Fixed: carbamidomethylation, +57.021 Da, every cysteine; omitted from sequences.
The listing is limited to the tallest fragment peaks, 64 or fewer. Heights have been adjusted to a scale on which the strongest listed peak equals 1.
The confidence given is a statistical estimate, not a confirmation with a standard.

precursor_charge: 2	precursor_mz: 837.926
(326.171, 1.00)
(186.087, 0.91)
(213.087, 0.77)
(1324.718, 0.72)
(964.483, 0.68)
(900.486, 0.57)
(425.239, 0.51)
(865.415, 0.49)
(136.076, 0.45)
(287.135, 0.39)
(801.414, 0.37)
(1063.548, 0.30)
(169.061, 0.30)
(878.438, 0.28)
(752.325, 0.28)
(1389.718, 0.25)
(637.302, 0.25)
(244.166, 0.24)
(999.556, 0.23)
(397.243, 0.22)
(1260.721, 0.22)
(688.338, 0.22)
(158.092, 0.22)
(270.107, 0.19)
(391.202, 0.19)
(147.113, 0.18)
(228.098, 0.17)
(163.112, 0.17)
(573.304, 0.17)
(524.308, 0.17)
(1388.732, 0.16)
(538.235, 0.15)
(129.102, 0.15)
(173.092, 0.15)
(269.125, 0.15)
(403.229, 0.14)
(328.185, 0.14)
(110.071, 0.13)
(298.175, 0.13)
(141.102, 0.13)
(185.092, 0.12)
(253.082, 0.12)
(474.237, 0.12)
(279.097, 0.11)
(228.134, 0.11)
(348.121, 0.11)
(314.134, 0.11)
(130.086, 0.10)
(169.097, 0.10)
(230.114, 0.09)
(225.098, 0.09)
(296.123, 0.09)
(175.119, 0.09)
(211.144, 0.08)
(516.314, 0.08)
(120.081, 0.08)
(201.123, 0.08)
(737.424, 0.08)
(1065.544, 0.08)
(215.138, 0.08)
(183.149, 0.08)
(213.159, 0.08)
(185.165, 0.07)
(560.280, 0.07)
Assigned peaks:
147.113,y1 +K
244.166,y2 +P
391.202,y3 +M(ox)
538.235,y4 +M(ox)
637.302,y5 +V
752.325,y6 +D
865.415,y7 +L
964.483,y8 +V
1063.548,y9 +V
186.087,b2 +NA
287.135,b3 +T
129.102,y1-H2O
130.086,y1-NH3
573.304,y5-CH4SO
801.414,y7-CH4SO
900.486,y8-CH4SO
474.237,y8-NH3 2+
999.556,y9-CH4SO
1324.718,y12-CH4SO
169.061,b2-NH3
269.125,b3-H2O
270.107,b3-NH3
158.092,a2
296.123,internal TPD-H2O
314.134,internal TPD
326.171,internal PDL
328.185,internal DLV
425.239,internal PDLV
524.308,internal PDLVV
Rank 1: NATPDLVVLDVM(ox)M(ox)PK
ID confidence: firm
Elemental formula: C72H123N17O24S2 | Share of listed intensity explained: 63% | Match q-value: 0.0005 | Precursor neutral mass: 1673.837 Da

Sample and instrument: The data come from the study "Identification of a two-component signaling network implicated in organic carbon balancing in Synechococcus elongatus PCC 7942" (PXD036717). The sample was obtained from Synechococcus elongatus PCC 7942 = FACHB-805. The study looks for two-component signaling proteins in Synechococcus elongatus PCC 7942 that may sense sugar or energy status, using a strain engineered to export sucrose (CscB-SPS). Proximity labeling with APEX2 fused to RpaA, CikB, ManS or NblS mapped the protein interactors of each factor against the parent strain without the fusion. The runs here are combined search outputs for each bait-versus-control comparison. Sample details: strain: PCC 7942; material: cells; genotype: sucrose export strain (CscB-SPS); extract: streptavidin-enriched biotinylated proteins; comparison: NblS-APEX2 bait versus parent strain without fusion. Digestion protease: trypsin. Instrument = Q Exactive. Peaks come from MaxQuant's processed lists, in which most multiply charged fragments are given as 1+.